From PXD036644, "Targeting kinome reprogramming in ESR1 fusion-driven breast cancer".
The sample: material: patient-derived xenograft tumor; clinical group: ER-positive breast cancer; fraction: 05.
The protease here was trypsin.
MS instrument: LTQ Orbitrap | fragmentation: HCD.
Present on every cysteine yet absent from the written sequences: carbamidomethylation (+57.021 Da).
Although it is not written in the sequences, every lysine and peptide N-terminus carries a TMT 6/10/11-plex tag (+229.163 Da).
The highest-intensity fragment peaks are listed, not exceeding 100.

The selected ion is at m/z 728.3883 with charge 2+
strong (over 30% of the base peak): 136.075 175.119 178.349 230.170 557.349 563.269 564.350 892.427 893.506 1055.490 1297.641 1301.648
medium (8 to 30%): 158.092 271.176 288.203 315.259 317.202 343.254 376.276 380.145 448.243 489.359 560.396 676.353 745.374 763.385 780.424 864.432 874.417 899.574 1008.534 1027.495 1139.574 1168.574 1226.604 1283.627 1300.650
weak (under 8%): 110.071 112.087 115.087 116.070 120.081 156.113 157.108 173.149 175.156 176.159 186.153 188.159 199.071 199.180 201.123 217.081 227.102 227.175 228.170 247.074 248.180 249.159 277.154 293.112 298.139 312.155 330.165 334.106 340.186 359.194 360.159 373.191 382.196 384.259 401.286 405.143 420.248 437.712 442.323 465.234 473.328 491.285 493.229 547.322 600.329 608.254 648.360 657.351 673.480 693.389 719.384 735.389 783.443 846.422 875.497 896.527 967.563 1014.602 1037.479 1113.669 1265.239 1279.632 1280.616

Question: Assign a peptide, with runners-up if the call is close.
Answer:
- SMDLSEYIIR - 99%

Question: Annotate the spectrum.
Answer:
- 175.12: y1
- 288.20: y2
- 401.29: y3
- 564.35: y4
- 693.39: y5
- 780.42: y6
- 893.51: y7
- 1008.53: y8
- 1139.57: y9
- 317.20: b1
- 448.24: b2
- 563.27: b3
- 676.35: b4
- 763.39: b5
- 892.43: b6
- 1055.49: b7
- 1168.57: b8
- 157.11: y1-H2O
- 158.09: y1-NH3
- 271.18: y2-NH3
- 384.26: y3-NH3
- 547.32: y4-NH3
- 875.50: y7-H2O
- 745.37: b5-H2O
- 874.42: b6-H2O
- 1037.48: b7-H2O
- 420.25: a2
- 648.36: a4
- 735.39: a5
- 864.43: a6
- 1027.50: a7
- 719.38: precursor-H2O^2
- 199.07: int. SE-H2O
- 199.18: int. II-CO
- 201.12: int. LS
- 217.08: int. SE
- 227.18: int. II
- 247.07: int. MD
- 249.16: int. YI-CO
- 277.15: int. YI
- 293.11: int. EY
- 312.16: int. LSE-H2O
- 330.17: int. LSE
- 360.16: int. MDL
- 380.15: int. SEY
- 493.23: int. LSEY
- 112.09: immonium R-NH3
- 136.08: immonium Y
- 230.17: cleaved tag
Probably co-isolated: IVDPEIALK (2+, m/z 728.46): y1 376.28, b2 442.32, y2 489.36, b3 557.35, y3 560.40, y4 673.48, b5 783.44, b6 896.53, y6 899.57, b7 967.56, y7 1014.60, y8 1113.67